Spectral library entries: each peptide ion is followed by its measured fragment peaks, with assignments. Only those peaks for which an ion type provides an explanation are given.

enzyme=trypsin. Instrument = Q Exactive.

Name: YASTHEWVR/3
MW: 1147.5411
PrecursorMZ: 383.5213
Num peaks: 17
158.0929 9 y1-NH3
175.1193 63 y1
207.1134 56 a2
235.1080 13 b2
257.1609 8 y2-NH3
274.1883 15 y2
326.1461 10 internal STH
363.6881 48 y5++
405.2085 8 y6-H2O++
414.2136 12 y6++
457.7274 15 y7++
460.2678 53 y3
493.2460 8 y8++
571.2969 7 y4-H2O
589.3103 100 y4
726.3688 44 y5
827.4152 10 y6
Match confidence: 0.99

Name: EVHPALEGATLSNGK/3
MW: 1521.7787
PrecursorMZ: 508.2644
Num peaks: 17
201.1232 40 a2
204.1340 29 y2
229.1168 20 b2
310.1751 61 y6++
318.1760 27 y3
348.1651 27 b3-H2O
366.1755 47 b3
371.1924 35 internal ALEG
405.2073 74 y4
516.2499 34 b5-H2O
518.2944 57 y5
534.2692 27 b5
619.3411 46 y6
647.3455 21 b6
730.3801 100 y8-NH3
776.3892 28 b7
904.4548 33 b9
Match confidence: 0.99

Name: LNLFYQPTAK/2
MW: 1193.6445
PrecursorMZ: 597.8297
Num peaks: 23
200.1381 27 a2
201.1220 6 y2-NH3
211.1066 23 b2-NH3
218.1483 12 y2
228.1328 100 b2
233.1633 12 internal LF-CO
252.1322 8 internal PTA-H2O
261.1564 10 internal LF
270.1428 6 internal PTA
292.1269 11 internal YQ
319.1943 5 y3
341.2159 13 b3
375.1990 7 internal NLF
398.2385 18 y4-H2O
416.2474 97 y4
439.1934 5 internal FYQ
526.2922 10 y5-H2O
527.2809 15 y5-NH3
544.3040 6 y5
707.3672 36 y6
854.4368 28 y7
967.5179 17 y8
1081.5540 6 y9
Match confidence: 0.99